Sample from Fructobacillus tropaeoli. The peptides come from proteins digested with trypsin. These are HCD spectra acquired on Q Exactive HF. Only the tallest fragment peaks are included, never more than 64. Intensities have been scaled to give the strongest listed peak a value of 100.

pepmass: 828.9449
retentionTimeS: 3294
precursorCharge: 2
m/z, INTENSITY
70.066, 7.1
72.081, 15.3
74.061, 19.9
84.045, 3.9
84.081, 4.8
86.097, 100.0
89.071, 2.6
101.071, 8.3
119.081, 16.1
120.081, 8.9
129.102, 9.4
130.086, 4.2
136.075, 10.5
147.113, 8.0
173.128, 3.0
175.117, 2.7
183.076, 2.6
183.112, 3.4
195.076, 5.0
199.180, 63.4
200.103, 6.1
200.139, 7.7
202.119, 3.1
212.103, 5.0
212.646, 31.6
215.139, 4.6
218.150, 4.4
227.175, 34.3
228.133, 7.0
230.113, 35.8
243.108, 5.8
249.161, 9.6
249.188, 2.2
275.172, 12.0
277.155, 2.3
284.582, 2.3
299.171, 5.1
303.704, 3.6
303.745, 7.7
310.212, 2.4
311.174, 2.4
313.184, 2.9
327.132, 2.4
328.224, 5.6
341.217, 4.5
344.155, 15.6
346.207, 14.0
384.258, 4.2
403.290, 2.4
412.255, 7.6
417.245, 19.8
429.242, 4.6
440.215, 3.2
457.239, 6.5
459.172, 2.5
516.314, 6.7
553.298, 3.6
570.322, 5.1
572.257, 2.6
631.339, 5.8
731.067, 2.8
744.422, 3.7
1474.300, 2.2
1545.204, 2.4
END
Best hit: IITQNIDDLDVAAGAK
Confidence: 99%
PTMs: none
Formula: C71H121N19O26
Precursor error: +1.3 ppm
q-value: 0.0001
Order not fixed by the main ion series: Q4-N5, I6-D8
Peak annotations: 147.113 y1, 218.150 y2, 275.172 y3, 346.207 y4, 417.245 y5, 516.314 y6, 631.339 y7, 744.422 y8, 227.175 b2, 328.224 b3, 570.322 b5, 129.102 y1-18, 130.086 y1-17, 200.139 y2-18, 310.212 b3-18, 553.298 b5-17, 199.180 a2, 200.103 AAG internal, 202.119 TQ-28 internal, 212.103 TQ-18 internal, 215.139 IT internal, 228.133 NI internal, 230.113 TQ internal, 243.108 QN internal, 299.171 VAAG internal, 344.155 TQN internal, 457.239 ITQN internal, 459.172 DDLD internal, 72.081 immonium V, 74.061 immonium T, 84.045 immonium Q-17, 84.081 immonium K-17, 86.097 immonium L/I, 101.071 immonium Q